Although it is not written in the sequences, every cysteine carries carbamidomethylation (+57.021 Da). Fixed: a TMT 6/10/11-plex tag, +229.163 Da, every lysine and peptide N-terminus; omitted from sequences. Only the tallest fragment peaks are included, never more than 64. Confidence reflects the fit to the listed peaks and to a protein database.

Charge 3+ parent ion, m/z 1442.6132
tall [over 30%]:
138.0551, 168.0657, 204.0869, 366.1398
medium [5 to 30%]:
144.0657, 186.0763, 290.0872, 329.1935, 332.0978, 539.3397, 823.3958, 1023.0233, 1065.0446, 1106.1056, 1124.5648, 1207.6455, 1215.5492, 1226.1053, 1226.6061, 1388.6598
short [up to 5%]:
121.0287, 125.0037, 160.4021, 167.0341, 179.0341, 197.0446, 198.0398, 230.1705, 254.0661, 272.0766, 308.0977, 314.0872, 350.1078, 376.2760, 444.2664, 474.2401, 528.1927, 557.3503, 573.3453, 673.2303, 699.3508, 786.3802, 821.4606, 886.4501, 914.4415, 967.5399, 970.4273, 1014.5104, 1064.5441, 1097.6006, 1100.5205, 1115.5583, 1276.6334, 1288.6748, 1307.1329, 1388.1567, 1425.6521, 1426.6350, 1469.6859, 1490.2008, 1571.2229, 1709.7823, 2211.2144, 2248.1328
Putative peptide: LTEFTHNSTMDYK with an N-glycan of about 2279 Da, composition not settled, taking the precursor as the M+2 isotope peak
Probability: 0.90
Neutral mass: 4324.818 Da
Peak assignments:
* 138.06 = ox HexNAc fragment
* 144.07 = ox HexNAc fragment
* 168.07 = ox HexNAc-2H2O
* 186.08 = ox HexNAc-H2O
* 204.09 = ox HexNAc
* 230.17 = intact tag
* 366.14 = ox HexHexNAc
* 376.28 = y1
* 528.19 = ox Hex2HexNAc
* 539.34 = y2
* 573.35 = b3
* 821.46 = b5
* 886.45 = y5
* 1023.02 = Y0++
* 1124.56 = Y1++
* 1226.11 = Y2++
* 1226.61 = Y2++ isotope
* 1307.13 = Y3++
* 1388.16 = Y4++
* 1388.66 = Y4++ isotope
* 2248.13 = Y1

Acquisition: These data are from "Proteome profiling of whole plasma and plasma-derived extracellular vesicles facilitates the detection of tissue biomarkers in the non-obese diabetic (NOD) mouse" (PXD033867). Species sampled: Mus musculus. The protein sample was treated with trypsin for digestion. MS2 spectra: HCD, acquired on Q Exactive HF.